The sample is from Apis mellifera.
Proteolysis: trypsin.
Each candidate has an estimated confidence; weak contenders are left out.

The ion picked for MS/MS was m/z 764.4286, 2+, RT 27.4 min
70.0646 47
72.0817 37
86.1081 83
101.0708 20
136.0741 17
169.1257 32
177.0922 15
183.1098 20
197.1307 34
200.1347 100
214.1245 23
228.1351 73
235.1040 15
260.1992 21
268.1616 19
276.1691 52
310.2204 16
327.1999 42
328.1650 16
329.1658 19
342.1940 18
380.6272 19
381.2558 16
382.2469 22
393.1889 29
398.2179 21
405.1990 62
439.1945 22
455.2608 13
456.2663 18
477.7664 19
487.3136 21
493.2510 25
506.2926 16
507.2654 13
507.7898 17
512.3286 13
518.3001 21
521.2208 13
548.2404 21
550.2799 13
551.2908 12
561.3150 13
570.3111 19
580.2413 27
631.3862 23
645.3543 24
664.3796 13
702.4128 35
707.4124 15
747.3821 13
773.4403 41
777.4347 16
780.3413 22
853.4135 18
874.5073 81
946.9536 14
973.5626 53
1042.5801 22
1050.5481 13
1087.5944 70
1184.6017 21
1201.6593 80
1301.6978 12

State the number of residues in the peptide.
It contains 14 residues.

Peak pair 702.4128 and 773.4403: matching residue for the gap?
The spacing of 71.0275 matches alanine (A), whose residue mass is 71.0371.

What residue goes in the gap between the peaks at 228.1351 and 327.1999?
A difference of 99.0648 is observed; it matches valine (V), residue mass 99.0684.

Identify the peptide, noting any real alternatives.
NLVNNVTAALLETR
Est. probability: 0.99

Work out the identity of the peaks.
immonium V (72.0817), a2 (200.1347), b2 (228.1351), y2 (276.1691), b3 (327.1999), int VNN (328.1650), y3 (405.1990), y4 (518.3001), y5 (631.3862), y6 (702.4128), y13^2+ (707.4124), y7 (773.4403), y8 (874.5073), y9 (973.5626), y10 (1087.5944), y11-NH3 (1184.6017), y11 (1201.6593)

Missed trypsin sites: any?
None present.

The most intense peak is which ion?
m/z 200.1347, ion a2, the first 2 residues (NL), charge 1+, minus CO.

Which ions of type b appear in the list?
b2 and b3.

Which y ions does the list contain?
y2, y3, y4, y5, y6, y7, y8, y9, y10, y11 and y13.